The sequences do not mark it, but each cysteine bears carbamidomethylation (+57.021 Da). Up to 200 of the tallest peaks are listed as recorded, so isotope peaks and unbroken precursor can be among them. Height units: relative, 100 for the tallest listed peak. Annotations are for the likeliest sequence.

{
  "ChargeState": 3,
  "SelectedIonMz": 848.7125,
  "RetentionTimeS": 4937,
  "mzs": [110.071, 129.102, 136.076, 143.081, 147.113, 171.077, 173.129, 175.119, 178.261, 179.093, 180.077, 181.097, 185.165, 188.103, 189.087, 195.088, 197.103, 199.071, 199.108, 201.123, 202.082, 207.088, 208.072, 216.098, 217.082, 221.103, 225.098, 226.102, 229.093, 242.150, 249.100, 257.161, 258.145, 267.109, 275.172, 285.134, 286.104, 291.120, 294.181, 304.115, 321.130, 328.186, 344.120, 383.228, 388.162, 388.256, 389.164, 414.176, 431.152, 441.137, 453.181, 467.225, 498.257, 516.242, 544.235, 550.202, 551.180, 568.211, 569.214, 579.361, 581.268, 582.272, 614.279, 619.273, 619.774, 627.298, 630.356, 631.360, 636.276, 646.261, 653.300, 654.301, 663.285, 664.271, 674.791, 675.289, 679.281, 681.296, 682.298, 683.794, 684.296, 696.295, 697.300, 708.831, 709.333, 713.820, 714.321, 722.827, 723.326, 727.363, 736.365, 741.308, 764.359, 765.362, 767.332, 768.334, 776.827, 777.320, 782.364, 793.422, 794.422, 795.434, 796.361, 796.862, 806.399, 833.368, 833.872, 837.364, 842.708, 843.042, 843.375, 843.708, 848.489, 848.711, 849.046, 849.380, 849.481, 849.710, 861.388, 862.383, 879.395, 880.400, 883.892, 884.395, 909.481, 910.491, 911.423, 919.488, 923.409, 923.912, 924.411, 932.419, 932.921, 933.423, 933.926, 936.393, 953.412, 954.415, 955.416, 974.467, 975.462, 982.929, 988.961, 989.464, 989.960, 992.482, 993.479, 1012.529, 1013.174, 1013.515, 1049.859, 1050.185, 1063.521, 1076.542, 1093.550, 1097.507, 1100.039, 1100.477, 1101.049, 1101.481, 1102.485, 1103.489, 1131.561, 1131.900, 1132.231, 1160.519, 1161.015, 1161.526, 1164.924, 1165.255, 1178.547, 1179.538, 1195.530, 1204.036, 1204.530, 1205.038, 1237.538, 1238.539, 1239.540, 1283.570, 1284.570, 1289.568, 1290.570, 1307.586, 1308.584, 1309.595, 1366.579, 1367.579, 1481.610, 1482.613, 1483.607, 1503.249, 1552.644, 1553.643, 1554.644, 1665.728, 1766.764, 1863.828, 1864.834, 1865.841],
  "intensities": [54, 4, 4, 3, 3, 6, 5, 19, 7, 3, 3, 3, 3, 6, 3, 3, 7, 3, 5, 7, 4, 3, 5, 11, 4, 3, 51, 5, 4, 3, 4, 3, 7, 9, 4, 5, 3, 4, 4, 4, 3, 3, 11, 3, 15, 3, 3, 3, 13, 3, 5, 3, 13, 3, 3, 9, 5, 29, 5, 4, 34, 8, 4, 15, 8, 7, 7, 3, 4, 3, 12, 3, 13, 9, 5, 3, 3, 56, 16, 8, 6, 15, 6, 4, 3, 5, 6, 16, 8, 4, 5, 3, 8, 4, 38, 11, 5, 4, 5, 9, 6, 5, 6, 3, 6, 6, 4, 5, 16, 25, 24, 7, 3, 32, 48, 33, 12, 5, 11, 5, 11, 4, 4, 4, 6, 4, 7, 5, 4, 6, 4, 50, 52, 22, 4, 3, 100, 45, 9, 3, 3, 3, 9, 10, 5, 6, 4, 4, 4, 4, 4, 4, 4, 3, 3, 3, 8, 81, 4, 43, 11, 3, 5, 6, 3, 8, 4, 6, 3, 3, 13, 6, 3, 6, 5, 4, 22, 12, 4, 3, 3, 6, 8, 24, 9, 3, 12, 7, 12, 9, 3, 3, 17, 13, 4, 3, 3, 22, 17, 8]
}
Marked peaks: 175.119 y1, 467.225 y3, 581.268 y4, 696.295 y5, 767.332 y6, 953.412 y7, 1100.477 y8, 1237.538 y9, 619.273 y9(2+), 1366.579 y10, 683.794 y10(2+), 1481.610 y11, 741.308 y11(2+), 1552.644 y12, 776.827 y12(2+), 1665.728 y13, 833.368 y13(2+), 1766.764 y14, 883.892 y14(2+), 1863.828 y15, 932.419 y15(2+), 988.961 y16(2+), 1160.519 y19(2+), 1204.036 y20(2+), 225.098 b2, 453.181 b4, 568.211 b5, 681.296 b6, 879.395 b8, 992.482 b9, 1063.521 b10, 1178.547 b11, 1307.586 b12, 722.827 b13(2+), 796.361 b14(2+), 936.393 y7-NH3, 674.791 y10-H2O(2+), 923.409 y15-H2O(2+), 923.912 y15-NH3(2+), 1195.530 y20-NH3(2+), 207.088 b2-H2O, 321.130 b3-H2O, 550.202 b5-H2O, 551.180 b5-NH3, 663.285 b6-H2O, 664.271 b6-NH3, 861.388 b8-H2O, 974.467 b9-H2O, 1289.568 b12-H2O, 1290.570 b12-NH3, 713.820 b13-H2O(2+), 197.103 a2, 653.300 a6, 842.708 p-H2O(3+), 848.711 p(3+), 181.097 internal-PT-H2O, 199.108 internal-PT, 202.082 internal-SN, 229.093 internal-NN, 249.100 internal-EH-H2O, 267.109 internal-EH, 285.134 internal-HF, 344.120 internal-NND, 383.228 internal-PTIA, 414.176 internal-EHF, 431.152 internal-SNND, 498.257 internal-PTIAD, 627.298 internal-PTIADE, 110.071 immonium H, 136.076 immonium Y, 226.102 b2 isotope, 569.214 b5 isotope, 582.272 y4 isotope, 619.774 y9(2+) isotope, 654.301 a6 isotope, 675.289 y10-H2O(2+) isotope, 682.298 b6 isotope, 684.296 y10(2+) isotope, 697.300 y5 isotope, 714.321 b13-H2O(2+) isotope, 723.326 b13(2+) isotope, 768.334 y6 isotope, 796.862 b14(2+) isotope, 833.872 y13(2+) isotope, 843.042 p-H2O(3+) isotope, 843.375 p-H2O(3+) 2nd isotope, 843.708 p-H2O(3+) 3rd isotope, 849.046 p(3+) isotope, 849.380 p(3+) 2nd isotope, 849.710 p(3+) 3rd isotope, 880.400 b8 isotope, 884.395 y14(2+) isotope, 924.411 y15-NH3(2+) isotope, 932.921 y15(2+) isotope, 933.423 y15(2+) 2nd isotope, 933.926 y15(2+) 3rd isotope, 954.415 y7 isotope, 955.416 y7 2nd isotope, 975.462 b9-H2O isotope, 989.464 y16(2+) isotope, 989.960 y16(2+) 2nd isotope, 993.479 b9 isotope, 1101.481 y8 isotope, 1102.485 y8 2nd isotope, 1103.489 y8 3rd isotope, 1161.015 y19(2+) isotope, 1161.526 y19(2+) 2nd isotope, 1204.530 y20(2+) isotope, 1205.038 y20(2+) 2nd isotope, 1238.539 y9 isotope, 1239.540 y9 2nd isotope, 1308.584 b12 isotope, 1309.595 b12 2nd isotope, 1367.579 y10 isotope, 1482.613 y11 isotope, 1483.607 y11 2nd isotope, 1553.643 y12 isotope, 1554.644 y12 2nd isotope, 1864.834 y15 isotope, 1865.841 y15 2nd isotope
Assignment: HSNNDIPTIADEHFWADNYER
Reliability: 99%
Formula: C111H154N32O38
Calculated monoisotopic mass: 2543.1102 Da
Bonds covered: 18 of 20
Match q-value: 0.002
Neutral mass: 2543.116 Da
Order not shown by the fragments: Y19-E20

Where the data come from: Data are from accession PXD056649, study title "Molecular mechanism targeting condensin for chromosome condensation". Derived from Saccharomyces cerevisiae. The sample: material: recombinant full-length Sgo1 with condensin holo-complex; treatment: BS3 crosslinking; extract: gel band, GluC then trypsin digest. Digested with trypsin. Recorded on Orbitrap Fusion Lumos.